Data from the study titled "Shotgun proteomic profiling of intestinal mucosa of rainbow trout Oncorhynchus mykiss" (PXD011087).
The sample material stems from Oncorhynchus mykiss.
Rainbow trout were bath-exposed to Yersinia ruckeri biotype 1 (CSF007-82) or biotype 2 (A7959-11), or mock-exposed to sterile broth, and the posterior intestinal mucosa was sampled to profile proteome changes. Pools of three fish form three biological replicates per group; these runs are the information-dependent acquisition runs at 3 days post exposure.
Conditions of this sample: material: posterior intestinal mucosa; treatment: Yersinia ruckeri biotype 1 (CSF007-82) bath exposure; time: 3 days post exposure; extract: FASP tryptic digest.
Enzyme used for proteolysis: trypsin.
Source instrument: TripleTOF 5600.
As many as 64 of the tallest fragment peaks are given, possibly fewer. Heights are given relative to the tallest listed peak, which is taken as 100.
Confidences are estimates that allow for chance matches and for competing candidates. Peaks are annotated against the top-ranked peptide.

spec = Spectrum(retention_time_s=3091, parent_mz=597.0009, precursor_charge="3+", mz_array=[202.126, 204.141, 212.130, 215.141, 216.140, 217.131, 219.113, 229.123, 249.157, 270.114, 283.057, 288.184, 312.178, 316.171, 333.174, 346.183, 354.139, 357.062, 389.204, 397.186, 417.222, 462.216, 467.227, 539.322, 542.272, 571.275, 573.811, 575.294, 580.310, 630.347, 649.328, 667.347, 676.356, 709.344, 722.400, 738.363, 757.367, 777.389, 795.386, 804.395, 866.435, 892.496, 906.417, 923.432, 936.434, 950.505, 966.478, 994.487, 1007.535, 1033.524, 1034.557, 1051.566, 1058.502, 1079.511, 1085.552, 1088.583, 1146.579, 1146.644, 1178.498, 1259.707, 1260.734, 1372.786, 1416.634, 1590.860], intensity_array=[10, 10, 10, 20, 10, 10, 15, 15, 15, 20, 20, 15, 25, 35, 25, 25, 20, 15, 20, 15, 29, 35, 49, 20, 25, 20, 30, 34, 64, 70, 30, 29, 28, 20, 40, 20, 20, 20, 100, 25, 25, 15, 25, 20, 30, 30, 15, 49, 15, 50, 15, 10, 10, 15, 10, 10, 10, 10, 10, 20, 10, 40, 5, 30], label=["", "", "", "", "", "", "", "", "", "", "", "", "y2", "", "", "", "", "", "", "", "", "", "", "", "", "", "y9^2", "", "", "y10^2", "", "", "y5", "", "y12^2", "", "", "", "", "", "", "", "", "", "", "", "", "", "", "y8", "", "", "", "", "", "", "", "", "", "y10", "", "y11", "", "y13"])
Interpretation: TPFAIIITQQHQVHR
Reliability: 0.99
Other possibilities: -
Formula: C81H129N25O21; Share of listed intensity explained: 22%; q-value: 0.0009; Neutral mass: 1787.981 Da; Residues the ladder does not order: T1-P2, T8-Q10, H11-V13, H14-R15